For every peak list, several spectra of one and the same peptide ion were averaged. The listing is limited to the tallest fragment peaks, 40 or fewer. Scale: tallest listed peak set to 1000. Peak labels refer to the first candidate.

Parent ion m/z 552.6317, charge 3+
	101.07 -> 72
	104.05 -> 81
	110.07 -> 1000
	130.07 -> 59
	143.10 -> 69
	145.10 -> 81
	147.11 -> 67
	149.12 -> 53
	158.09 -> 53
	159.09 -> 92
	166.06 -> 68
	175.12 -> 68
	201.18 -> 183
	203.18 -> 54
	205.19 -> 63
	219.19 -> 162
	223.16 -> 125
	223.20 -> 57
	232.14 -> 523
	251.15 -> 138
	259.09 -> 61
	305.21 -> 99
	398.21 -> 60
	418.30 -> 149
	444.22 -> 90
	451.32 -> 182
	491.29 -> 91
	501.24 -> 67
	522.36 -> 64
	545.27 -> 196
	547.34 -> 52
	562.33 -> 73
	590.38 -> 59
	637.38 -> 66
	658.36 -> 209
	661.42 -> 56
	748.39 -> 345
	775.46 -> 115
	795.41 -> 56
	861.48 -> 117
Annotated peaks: 175.12: y1 +R | 232.14: y2 +G | 444.22: y4 +PD | 545.27: y5 +T | 658.36: y6 +I | 795.41: y7 +H | 398.21: y7(2+) | 491.29: b1 +(itraq8)-W | 562.33: b2 +A | 748.39: b4 +AD | 861.48: b5 +I | 158.09: y1-17 | 223.16: int. IH-28 | 251.15: int. IH | 110.07: immonium H | 159.09: immonium W | 305.21: whole tag
Top candidate: (itraq8)-WAADIHITPDGR, probability 0.99
Modifications: an iTRAQ 8-plex tag on the N-terminus | Bond coverage: 9 of 11 | Source protein: 6-phosphogluconolactonase (pgl, P52697) | Position in protein: 230-241 | Species: Escherichia coli | Order not shown by the fragments: A3-D4, P9-D10

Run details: The biological source of the sample is Escherichia coli. Fragment ions were generated by HCD.